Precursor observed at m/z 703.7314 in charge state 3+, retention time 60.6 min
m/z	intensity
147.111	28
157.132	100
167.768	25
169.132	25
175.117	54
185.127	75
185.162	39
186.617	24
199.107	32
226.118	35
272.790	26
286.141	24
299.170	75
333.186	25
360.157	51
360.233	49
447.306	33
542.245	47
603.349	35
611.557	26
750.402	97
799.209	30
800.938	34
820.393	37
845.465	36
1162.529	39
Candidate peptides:
* LGQVLVPTEDVIEIKDGKR, 0.90
Modified residues: none; Elemental formula: C93H161N25O30; Precursor error: -5.6 ppm; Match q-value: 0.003; Protein: Transcription termination/antitermination protein NusG (nusG, A0A0K2G9J3); Taxon: Nitrospira moscoviensis; Neutral mass: 2108.172 Da; Order not shown by the fragments: L1-Q3, V4-V6, P7-I14, K15-D16, G17-K18
Fragment assignments: 750.40 y13²⁺, 299.17 b3, 175.12 y1, 360.23 y3, 542.25 int PTEDV, 603.35 y5

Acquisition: Biological source: Nitrospira moscoviensis. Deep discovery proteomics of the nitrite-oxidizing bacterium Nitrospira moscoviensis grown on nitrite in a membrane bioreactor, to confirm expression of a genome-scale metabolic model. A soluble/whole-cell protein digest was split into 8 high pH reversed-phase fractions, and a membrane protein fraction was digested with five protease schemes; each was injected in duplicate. Conditions of this sample: run type: fraction series; strain: M-1; genome: NZ_CP011801.1; material: cells; medium: NOB mineral salts medium with nitrite; setting: membrane bioreactor, steady state; extract: soluble protein fraction, high pH reversed-phase fractionated; fraction: high pH fraction 5. enzyme=trypsin. The mass spectrometer was Q Exactive.